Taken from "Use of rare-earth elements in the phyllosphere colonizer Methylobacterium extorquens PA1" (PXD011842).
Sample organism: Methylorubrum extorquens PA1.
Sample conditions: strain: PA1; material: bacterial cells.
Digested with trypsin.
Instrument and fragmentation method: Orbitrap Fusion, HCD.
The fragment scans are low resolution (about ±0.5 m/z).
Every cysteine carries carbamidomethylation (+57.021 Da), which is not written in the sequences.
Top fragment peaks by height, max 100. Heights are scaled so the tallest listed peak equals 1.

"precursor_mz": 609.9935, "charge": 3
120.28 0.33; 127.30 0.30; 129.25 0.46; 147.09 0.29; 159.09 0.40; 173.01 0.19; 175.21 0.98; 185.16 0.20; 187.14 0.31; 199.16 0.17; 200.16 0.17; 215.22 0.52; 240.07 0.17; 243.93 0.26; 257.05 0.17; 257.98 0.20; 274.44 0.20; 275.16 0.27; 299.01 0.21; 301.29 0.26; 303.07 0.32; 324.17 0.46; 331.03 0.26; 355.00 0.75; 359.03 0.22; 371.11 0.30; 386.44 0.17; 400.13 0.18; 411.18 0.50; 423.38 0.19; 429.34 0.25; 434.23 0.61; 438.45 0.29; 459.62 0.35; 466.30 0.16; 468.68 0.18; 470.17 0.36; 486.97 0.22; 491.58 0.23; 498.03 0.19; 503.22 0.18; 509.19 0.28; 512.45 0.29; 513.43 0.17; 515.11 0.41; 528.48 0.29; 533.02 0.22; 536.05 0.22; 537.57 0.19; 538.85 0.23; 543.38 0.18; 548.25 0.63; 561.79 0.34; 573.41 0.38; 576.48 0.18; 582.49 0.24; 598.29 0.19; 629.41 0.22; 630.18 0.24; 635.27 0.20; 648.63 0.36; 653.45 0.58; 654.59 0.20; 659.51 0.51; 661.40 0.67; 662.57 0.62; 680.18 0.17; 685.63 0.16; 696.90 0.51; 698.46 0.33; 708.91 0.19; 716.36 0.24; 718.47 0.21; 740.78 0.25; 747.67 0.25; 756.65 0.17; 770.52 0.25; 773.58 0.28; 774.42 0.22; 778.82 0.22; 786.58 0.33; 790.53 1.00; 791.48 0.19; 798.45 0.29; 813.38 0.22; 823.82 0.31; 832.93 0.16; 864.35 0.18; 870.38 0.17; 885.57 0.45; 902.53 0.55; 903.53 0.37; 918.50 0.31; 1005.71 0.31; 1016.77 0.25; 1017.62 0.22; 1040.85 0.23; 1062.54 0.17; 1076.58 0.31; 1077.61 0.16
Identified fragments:
| m/z | ion |
|---|---|
| 175.21 | y1 |
| 434.23 | y3 |
| 548.25 | y4 |
| 661.40 | y5 |
| 790.53 | y6 |
| 918.50 | y7 |
| 1076.58 | y9 |
| 538.85 | y9^2 |
| 215.22 | b2 |
| 653.45 | b6 |
| 187.14 | a2 |
| 654.59 | b6 13C |
| 791.48 | y6 13C |
| 1077.61 | y9 13C |
Top hit: LTDPLIVSAQELNMQR
Match confidence: very high, 99%
Not ruled out: none found
Formula: C78H134N22O26S
Mass error: +1.4 ppm
Precursor neutral mass: 1826.959 Da
Residues the ladder does not order: L1-T2, D3-I6, S8-A9, M14-Q15